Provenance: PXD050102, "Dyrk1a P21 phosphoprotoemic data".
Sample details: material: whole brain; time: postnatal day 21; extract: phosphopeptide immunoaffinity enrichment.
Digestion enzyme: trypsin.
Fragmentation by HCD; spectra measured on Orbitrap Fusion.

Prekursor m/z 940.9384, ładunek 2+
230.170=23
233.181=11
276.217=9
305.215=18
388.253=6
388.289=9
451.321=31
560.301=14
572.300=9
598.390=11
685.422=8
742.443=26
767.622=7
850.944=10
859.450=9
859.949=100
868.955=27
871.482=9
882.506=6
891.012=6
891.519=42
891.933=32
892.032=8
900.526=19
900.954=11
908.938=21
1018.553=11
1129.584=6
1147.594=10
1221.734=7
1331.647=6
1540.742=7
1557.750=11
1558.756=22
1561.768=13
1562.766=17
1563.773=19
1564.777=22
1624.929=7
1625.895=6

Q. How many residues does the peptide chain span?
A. Residue count: 10.

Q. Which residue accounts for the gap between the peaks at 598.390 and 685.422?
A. The interval measures 87.032 and matches serine (S), residue mass 87.032.

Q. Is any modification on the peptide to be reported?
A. Yes - a TMTpro tag on the N-terminus, oxidation on M1, phosphorylation on S2 and a TMTpro tag on K10.

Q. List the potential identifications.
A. [TMTpro]-M[Oxidation]S[Phospho]DEFEGSFK[TMTpro]
Posterior probability: 99%
Also possible: none found

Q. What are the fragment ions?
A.
- 305.215: cleaved tag
- 451.321: y1
- 598.390: y2
- 685.422: y3
- 742.443: y4
- 871.482: y5
- 908.938: precursor-CH4SO²⁺
- 1018.553: y6
- 1129.584: y7-H2O
- 1147.594: y7
- 1331.647: y9-H3PO4

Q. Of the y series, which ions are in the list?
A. y1, y2, y3, y4, y5, y6 and y7.

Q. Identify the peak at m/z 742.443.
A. m/z 742.443, ion y4, the last 4 residues (GSFK), charge 1+.